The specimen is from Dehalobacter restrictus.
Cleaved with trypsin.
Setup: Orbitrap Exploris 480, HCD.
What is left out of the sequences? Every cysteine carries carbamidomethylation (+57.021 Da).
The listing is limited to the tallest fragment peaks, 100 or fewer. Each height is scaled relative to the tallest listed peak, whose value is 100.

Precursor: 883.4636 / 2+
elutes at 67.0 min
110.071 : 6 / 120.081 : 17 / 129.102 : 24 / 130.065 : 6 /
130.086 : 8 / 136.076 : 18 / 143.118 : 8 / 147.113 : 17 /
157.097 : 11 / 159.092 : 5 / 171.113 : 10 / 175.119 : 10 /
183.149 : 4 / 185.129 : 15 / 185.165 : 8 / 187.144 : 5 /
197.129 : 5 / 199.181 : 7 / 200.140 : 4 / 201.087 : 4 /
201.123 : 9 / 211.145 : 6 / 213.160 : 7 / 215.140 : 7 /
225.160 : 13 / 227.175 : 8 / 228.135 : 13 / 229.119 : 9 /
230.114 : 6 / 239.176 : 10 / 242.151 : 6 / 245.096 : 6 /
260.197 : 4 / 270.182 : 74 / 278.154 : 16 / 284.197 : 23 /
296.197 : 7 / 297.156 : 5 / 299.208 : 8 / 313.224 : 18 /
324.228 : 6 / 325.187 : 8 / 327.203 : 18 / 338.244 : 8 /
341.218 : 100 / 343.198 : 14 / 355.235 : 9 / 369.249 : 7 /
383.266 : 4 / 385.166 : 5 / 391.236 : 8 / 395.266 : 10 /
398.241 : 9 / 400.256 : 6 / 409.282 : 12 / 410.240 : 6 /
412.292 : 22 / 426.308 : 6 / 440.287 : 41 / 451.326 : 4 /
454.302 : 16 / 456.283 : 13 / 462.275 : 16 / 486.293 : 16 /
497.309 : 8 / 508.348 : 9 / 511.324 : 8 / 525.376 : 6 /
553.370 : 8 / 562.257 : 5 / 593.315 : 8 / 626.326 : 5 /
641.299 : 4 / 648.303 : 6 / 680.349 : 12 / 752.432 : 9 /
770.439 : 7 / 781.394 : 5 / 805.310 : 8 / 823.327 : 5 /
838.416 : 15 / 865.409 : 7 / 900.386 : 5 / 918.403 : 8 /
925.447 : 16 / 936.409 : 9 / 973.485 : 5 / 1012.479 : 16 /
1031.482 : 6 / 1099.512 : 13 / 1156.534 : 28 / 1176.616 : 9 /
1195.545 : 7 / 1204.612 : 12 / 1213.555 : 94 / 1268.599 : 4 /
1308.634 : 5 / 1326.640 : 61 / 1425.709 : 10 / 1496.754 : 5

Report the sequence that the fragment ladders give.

The precursor ion (m/z 883.4636, charge 2+) has a neutral mass of 1764.913 Da.

y series | from C-terminus | start H2O + H+ (19.018):
y1 147.113: +128.095 = K
y2 278.154: +131.041 = M
y3 391.236: +113.082 = L/I
y4 462.275: +71.039 = A
y5 593.315: +131.040 = M
y6 680.349: +87.034 = S
y7 781.394: +101.045 = T
y8 838.416: +57.022 = G
y9 925.447: +87.031 = S
y10 1012.479: +87.032 = S
y11 1099.512: +87.033 = S
y12 1156.534: +57.022 = G
y13 1213.555: +57.021 = G
y14 1326.640: +113.085 = L/I
y15 1425.709: +99.069 = V
y16 1496.754: +71.045 = A
Delta mass, final y ion to intact peptide (MH+): 269.17 = a gap consistent with L/I + R

b ions: N-terminus first, starting mass one proton (1.007):
b? 157.097: +156.090 = a gap consistent with R, or G + V
b? 270.182: +113.085 = L/I
b? 341.218: +71.036 = A
b? 440.287: +99.069 = V
b? 553.370: +113.083 = L/I

Result: <gap 156.090>LAVLGGSSSGTSMALMK, incomplete where a mass is shown. L is written for L/I.

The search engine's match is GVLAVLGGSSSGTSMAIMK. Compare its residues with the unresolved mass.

Gap 156.090 -> GV (156.090)
The whole peptide comes to 1764.911 Da, against 1764.913 measured.

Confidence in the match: 0.99
Ion assignments:
147.113,y1 +K
278.154,y2 +M
391.236,y3 +I
462.275,y4 +A
593.315,y5 +M
680.349,y6 +S
781.394,y7 +T
838.416,y8 +G
925.447,y9 +S
1012.479,y10 +S
1099.512,y11 +S
1156.534,y12 +G
1213.555,y13 +G
1326.640,y14 +L
1425.709,y15 +V
1496.754,y16 +A
157.097,b2 +GV
270.182,b3 +L
341.218,b4 +A
440.287,b5 +V
553.370,b6 +L
130.086,y1-NH3
1195.545,y13-H2O
1308.634,y14-H2O
129.102,a2
313.224,a4
412.292,a5
525.376,a6
143.118,AV-CO internal
171.113,AV internal
185.129,LA internal
185.165,VL-CO internal
213.160,VL internal
228.135,LGG internal
284.197,VLA internal
327.203,VLGG internal
383.266,VLAV internal